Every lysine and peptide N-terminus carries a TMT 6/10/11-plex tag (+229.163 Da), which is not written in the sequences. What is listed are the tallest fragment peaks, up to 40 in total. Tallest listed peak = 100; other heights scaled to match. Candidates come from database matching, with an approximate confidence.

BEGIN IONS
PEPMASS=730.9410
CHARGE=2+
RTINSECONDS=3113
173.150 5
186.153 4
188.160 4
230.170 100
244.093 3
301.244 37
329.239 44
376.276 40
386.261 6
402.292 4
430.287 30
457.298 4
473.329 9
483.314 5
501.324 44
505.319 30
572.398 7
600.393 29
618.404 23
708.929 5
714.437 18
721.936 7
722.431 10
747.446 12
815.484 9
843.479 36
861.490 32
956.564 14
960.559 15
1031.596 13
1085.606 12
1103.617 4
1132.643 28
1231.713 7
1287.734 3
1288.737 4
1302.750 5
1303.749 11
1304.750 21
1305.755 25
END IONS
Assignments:
376.276,y1+
505.319,y2+
618.404,y3+
747.446,y4+
1031.596,y7+
1132.643,y8+
329.239,b1+
430.287,b2+
714.437,b5+
843.479,b6+
956.564,b7+
1085.606,b8+
600.393,y3-H2O+
301.244,a1+
402.292,a2+
815.484,a6+
721.936,precursor-H2O++
722.431,precursor-NH3++
230.170,tag ion
Possible identities:
1. VTLNGELEK: 0.75
2. VTLGNELEK: 0.25
These differ by one swap of neighbours.
Measured neutral mass: 1459.867 Da

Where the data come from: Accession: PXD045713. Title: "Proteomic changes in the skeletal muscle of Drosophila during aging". The analysed material came from Drosophila melanogaster. Conditions of this sample: run type: fraction series; strain: w1118; material: thorax (skeletal muscle), male; mixed conditions: age 1 week and 8 weeks; fraction: 15. The enzyme used for digestion was trypsin. Fragment spectra were generated by HCD and measured on Orbitrap Fusion.